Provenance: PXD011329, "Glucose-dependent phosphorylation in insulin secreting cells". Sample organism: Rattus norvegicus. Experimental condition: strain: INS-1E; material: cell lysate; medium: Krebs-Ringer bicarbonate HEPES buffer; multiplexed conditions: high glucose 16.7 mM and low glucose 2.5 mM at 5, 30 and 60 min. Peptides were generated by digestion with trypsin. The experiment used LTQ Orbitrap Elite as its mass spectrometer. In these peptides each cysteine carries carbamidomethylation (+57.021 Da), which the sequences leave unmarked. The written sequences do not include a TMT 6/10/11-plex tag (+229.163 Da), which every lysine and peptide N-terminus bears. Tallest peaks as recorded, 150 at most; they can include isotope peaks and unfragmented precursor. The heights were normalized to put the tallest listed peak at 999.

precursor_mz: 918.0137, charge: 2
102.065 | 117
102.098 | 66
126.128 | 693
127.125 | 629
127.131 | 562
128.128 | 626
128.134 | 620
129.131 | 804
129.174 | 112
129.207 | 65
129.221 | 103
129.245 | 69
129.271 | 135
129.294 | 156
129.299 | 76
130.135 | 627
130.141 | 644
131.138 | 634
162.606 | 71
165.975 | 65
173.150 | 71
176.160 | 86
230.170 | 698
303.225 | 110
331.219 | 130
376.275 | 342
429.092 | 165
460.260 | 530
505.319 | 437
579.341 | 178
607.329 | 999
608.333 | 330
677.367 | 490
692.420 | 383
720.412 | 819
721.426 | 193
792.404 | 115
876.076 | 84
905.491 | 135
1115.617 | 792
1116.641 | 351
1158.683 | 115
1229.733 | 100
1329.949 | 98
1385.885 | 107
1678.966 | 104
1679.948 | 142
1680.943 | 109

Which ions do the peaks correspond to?
607.33 is b3, 720.41 is b4, 129.13 is reporter, 1115.62 is y8, 230.17 is cleaved tag, 126.13 is reporter, 130.14 is reporter, 131.14 is reporter, 127.13 is reporter, 130.14 is reporter, 128.13 is reporter, 128.13 is reporter, 127.13 is reporter, 460.26 is b2, 677.37 is y4, 505.32 is y2, 692.42 is a4, 376.28 is y1, 608.33 is b3 M+1, 579.34 is a3, 331.22 is b1, 303.23 is a1

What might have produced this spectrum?
TEFIPLLDGDEK (99%)

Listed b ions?
b1, b2, b3 and b4.

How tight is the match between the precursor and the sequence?
The error is -0.1 ppm, given a calculated m/z of 918.0138.

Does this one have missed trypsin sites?
Count: 0.